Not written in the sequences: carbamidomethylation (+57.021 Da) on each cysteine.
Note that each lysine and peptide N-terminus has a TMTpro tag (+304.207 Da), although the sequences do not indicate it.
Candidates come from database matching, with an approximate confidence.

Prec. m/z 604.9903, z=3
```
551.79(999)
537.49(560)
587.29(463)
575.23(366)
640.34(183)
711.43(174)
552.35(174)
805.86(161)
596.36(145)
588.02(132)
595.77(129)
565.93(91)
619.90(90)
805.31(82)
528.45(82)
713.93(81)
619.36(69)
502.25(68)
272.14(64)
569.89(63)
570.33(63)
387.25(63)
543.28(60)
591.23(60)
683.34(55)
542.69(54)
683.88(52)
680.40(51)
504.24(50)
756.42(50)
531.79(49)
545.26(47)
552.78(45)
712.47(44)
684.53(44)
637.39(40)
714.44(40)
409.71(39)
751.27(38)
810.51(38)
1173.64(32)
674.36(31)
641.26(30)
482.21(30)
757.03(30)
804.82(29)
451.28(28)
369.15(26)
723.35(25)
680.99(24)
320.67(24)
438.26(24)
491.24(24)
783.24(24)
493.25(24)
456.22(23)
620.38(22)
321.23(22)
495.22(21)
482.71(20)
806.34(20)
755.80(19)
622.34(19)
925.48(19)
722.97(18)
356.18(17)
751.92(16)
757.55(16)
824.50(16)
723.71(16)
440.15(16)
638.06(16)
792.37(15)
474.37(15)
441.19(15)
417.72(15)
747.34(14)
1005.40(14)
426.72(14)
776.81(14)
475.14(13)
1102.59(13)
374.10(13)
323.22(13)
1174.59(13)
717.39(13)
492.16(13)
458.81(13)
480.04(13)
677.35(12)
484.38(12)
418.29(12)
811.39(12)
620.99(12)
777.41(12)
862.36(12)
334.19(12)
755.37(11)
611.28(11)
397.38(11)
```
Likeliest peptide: QAQDAGQVAPGVDPR - probable, 90%
Formula: C70[13C]7H126N22[15N]2O26
Calculated mass: 1811.9451 Da
Mass error: +2.2 ppm
From protein: Transcriptional regulator, TetR family (KY5_2280c, A0A291Q6X3)
Species: Streptomyces formicae
Order not shown by the fragments: Q1-A2, D4-Q7, G11-V12, P14-R15
Fragment annotation:
- b8++, 551.79
- b9++, 587.29
- y6, 640.34
- y7, 711.43
- b12++, 713.93
- b7++, 502.25
- y2, 272.14
- y3, 387.25
- y5, 543.28
- y12++, 591.23
- b2, 504.24
- y7 13C, 712.47
- y8, 810.51
- b9, 1173.64
- y6 13C, 641.26
- y3-H2O, 369.15
- y6++, 320.67
- b9 13C, 1174.59
- y8 13C, 811.39

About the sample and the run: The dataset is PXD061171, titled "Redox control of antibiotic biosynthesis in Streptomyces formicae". The sample is from Streptomyces formicae. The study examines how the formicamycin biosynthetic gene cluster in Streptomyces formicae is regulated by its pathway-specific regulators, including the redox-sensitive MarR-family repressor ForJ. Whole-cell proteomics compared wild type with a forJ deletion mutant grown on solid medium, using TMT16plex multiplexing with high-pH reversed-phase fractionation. Sample details: material: whole-cell biomass; medium: SFM agar; time: 5 days growth. The proteins were cleaved with trypsin. The instrument was Orbitrap Eclipse, and the fragmentation method was CID. MS2 resolution: low (0.5 m/z tolerance).